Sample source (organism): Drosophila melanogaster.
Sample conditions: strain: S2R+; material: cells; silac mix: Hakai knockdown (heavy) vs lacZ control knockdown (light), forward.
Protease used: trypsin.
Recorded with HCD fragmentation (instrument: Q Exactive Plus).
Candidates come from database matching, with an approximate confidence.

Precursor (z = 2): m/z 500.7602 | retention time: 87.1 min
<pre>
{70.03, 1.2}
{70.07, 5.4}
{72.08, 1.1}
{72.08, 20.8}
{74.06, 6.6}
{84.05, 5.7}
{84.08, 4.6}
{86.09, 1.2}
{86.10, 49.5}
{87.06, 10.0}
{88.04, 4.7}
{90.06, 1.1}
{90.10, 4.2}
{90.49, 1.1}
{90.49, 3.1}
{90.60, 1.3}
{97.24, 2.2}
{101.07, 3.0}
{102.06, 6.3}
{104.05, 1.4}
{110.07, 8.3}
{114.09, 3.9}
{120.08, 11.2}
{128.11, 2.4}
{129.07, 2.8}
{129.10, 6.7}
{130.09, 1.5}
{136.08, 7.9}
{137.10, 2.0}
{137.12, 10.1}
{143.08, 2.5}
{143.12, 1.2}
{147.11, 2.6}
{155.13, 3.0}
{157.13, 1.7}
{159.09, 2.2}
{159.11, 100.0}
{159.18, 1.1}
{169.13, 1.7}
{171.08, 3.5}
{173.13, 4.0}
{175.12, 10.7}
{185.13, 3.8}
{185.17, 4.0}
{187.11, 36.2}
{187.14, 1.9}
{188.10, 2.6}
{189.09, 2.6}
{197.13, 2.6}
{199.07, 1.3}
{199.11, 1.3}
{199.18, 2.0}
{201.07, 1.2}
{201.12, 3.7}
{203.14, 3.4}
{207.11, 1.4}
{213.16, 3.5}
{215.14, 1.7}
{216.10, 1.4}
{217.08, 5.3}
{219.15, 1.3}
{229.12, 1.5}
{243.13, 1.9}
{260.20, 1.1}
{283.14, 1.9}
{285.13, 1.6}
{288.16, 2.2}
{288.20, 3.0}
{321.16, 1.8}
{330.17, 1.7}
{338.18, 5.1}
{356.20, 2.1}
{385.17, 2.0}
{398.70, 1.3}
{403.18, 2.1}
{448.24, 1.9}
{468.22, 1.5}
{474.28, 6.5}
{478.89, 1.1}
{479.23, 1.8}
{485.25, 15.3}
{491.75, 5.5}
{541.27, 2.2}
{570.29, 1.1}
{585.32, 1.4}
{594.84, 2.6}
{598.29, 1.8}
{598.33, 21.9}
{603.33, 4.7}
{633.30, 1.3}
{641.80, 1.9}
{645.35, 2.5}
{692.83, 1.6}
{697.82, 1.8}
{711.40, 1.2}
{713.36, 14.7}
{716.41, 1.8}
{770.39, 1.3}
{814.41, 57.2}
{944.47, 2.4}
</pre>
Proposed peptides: {"SVTDIFYR": "99%"}
Modified residues: none
Precursor mass error: +3.3 ppm
Matched intensity: 68%
Backbone bonds with an ion: 6 of 7
Organism: Drosophila melanogaster
Order not shown by the fragments: S1-V2
Labelled peaks: 72.08 is imm V | 74.06 is imm T | 86.10 is imm L/I | 88.04 is imm D | 120.08 is imm F | 136.08 is imm Y | 159.11 is a2 | 173.13 is int(VT-CO) | 175.12 is y1 | 187.11 is b2 | 189.09 is int(TD-CO) | 199.07 is int(TD-H2O) | 201.12 is int(VT) | 217.08 is int(TD) | 229.12 is int(DI) | 288.16 is b3 | 321.16 is y2-NH3 | 330.17 is int(TDI) | 338.18 is y2 | 385.17 is b4-H2O | 398.70 is y6-H2O(2+) | 403.18 is b4 | 448.24 is y7-H2O(2+) | 468.22 is y3-NH3 | 485.25 is y3 | 491.75 is precursor-H2O(2+) | 598.33 is y4 | 713.36 is y5 | 814.41 is y6